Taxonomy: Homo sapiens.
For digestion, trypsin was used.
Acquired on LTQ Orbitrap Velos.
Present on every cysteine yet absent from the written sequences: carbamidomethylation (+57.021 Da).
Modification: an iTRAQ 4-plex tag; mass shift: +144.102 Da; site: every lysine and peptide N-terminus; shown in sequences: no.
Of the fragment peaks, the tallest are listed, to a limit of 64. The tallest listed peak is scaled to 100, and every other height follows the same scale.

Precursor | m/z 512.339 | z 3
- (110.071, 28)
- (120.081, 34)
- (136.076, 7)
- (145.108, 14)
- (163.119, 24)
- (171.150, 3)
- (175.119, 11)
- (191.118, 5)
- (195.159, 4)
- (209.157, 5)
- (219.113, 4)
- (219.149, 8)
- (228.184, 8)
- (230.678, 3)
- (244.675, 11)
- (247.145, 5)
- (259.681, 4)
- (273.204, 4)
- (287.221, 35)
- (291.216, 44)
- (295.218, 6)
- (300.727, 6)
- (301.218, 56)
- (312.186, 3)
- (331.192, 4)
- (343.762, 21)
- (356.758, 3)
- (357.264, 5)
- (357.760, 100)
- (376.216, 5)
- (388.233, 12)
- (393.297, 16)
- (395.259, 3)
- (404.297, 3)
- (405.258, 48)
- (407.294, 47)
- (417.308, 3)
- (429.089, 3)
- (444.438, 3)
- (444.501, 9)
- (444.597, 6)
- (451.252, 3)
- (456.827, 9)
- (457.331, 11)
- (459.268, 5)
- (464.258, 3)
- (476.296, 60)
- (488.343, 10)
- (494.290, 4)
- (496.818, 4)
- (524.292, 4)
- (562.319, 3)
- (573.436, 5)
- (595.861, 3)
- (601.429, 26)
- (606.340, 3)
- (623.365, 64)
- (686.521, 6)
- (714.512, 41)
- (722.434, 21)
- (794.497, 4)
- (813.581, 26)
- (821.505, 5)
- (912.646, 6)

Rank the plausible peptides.
KAILVVFANK
Probability: 0.99
Could also be: n/a

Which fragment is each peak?
291.216 y1 | 405.258 y2 | 476.296 y3 | 623.365 y4 | 312.186 y4^2 | 722.434 y5 | 821.505 y6 | 417.308 b1 | 209.157 b1^2 | 488.343 b2 | 244.675 b2^2 | 601.429 b3 | 301.218 b3^2 | 714.512 b4 | 357.760 b4^2 | 813.581 b5 | 407.294 b5^2 | 912.646 b6 | 456.827 b6^2 | 273.204 y1-H2O | 388.233 y2-NH3 | 459.268 y3-NH3 | 606.340 y4-NH3 | 573.436 a3 | 686.521 a4 | 191.118 internal FA-CO | 219.113 internal FA | 219.149 internal VF-CO | 247.145 internal VF | 120.081 imm. F | 145.108 whole tag | 457.331 b6^2 M+1

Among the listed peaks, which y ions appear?
y1, y2, y3, y4, y5 and y6.

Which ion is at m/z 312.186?
m/z 312.186 is identified as y4^2, representing the last 4 residues (FANK), charge 2+.

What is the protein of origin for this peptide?
ADP-ribosylation factor-like protein 1 (ARL1, P40616), residues 118 to 127.